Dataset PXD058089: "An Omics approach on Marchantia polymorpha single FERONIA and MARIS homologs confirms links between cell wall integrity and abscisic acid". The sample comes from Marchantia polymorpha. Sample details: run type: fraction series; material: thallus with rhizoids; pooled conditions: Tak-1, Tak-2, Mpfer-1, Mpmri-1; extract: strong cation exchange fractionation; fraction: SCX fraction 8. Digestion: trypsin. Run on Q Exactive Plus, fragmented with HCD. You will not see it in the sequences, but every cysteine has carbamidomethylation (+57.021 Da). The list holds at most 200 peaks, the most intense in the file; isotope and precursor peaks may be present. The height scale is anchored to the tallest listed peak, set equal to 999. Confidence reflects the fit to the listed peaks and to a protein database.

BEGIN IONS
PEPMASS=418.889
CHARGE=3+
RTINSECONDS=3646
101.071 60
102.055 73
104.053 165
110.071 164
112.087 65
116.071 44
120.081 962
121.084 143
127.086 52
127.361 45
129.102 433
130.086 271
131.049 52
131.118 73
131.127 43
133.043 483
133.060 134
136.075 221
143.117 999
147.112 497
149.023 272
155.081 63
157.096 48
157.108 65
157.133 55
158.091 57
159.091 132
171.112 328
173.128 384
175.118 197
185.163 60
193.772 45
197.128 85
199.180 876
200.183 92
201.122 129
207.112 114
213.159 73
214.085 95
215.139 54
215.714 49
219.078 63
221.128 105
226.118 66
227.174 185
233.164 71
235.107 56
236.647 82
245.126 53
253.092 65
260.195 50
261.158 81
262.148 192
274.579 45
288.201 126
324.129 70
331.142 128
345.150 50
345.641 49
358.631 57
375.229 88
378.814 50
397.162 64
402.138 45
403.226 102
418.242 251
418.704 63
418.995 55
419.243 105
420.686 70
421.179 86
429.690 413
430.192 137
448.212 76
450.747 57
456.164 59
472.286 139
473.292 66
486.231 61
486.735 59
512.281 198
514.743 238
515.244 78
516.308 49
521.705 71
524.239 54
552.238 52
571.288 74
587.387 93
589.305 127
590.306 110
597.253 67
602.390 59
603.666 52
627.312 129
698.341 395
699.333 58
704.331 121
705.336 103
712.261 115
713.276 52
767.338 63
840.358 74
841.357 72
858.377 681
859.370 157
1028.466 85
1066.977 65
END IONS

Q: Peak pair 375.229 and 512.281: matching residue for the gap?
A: For a gap of 137.052, the match is histidine (H), with residue mass 137.059.

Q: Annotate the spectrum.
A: y1 +K = 147.112, y3 +LD = 375.229, y4 +H = 512.281, y5 +D = 627.312, y6 +A = 698.341, y7 +C = 858.377, y7++ = 429.690, y8++ +L = 486.231, y9 +G = 1028.466, y9++ = 514.743, y10++ +L = 571.288, b2 +LL = 227.174, y1-H2O = 129.102, y1-NH3 = 130.086, y7-H2O = 840.358, y7-H2O++ = 420.686, y7-NH3++ = 421.179, a2 = 199.180, internal ADH = 324.129, internal GLC = 331.142, imm H = 110.071, imm C(cam) = 133.043, a2 iso1 = 200.183, y7++ iso1 = 430.192, y8++ iso1 = 486.735, y9++ iso1 = 515.244, y7-H2O iso1 = 841.357

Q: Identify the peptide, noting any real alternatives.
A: LLGLCADHLDK
Confidence: near certain

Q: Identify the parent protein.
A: 26S proteasome non-ATPase regulatory subunit 2 homolog (AXG93_1513s1070, A0A176WAY2), residues 716 to 726 (not unique: other genes encoding it, 1).

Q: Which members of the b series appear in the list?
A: b2.

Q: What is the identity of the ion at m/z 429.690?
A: The peak at m/z 429.690 is assigned to y7++, which represents the last 7 residues (CADHLDK), charge 2+.

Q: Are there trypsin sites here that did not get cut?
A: Missed sites: 0.